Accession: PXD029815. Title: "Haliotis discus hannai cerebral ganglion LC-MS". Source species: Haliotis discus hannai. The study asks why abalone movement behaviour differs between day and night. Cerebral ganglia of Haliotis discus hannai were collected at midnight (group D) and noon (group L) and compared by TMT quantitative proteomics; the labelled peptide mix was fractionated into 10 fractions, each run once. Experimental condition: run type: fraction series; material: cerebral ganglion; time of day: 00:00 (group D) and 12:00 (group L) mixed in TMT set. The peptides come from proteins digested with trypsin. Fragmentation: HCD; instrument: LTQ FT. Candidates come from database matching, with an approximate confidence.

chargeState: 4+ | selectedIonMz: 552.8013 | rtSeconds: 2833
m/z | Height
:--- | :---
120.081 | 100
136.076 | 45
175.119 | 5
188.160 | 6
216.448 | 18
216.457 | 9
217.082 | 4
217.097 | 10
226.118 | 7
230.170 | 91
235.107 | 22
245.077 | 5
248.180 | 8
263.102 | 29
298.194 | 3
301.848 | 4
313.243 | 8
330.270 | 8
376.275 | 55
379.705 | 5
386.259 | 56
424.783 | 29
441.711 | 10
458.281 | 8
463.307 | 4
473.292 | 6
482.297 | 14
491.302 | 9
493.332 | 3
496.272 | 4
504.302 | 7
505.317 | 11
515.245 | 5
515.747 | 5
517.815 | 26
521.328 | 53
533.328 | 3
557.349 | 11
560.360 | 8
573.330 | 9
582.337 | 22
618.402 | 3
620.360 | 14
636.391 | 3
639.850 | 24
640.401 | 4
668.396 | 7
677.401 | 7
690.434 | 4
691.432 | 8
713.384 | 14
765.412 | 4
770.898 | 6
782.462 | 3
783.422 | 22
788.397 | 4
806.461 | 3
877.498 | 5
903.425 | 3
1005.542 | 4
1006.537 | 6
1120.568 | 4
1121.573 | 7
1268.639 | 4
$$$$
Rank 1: YK[TMT6plex]FDFDEADK[TMT6plex]DK[TMT6plex], confident
PTMs: a TMT 6/10/11-plex tag on K2, a TMT 6/10/11-plex tag on K10 and a TMT 6/10/11-plex tag on K12 | Formula: C93[13C]12H157N18[15N]3O30 | Theoretical neutral mass: 2207.1719 Da | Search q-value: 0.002 | Precursor neutral mass: 2207.176 Da | Residues the ladder does not order: Y1-K2
Peak annotations: imm. F = 120.081, imm. Y = 136.076, internal-DE-CO = 217.082, cleaved tag = 230.170, internal-FD-CO = 235.107, internal-DE = 245.077, internal-FD = 263.102, y1 = 376.275, y3²⁺ = 424.783, y2-H2O = 473.292, y4²⁺ = 482.297, y2 = 491.302, a2 = 493.332, b2-NH3 = 504.302, y5²⁺ = 517.815, b2 = 521.328, y6-H2O²⁺ = 573.330, y6²⁺ = 582.337, internal-K[TMT6plex]FD = 620.360, y7²⁺ = 639.850, a3 = 640.401, b3 = 668.396, y8²⁺ = 713.384, b4-H2O = 765.412, y9²⁺ = 770.898, b4 = 783.422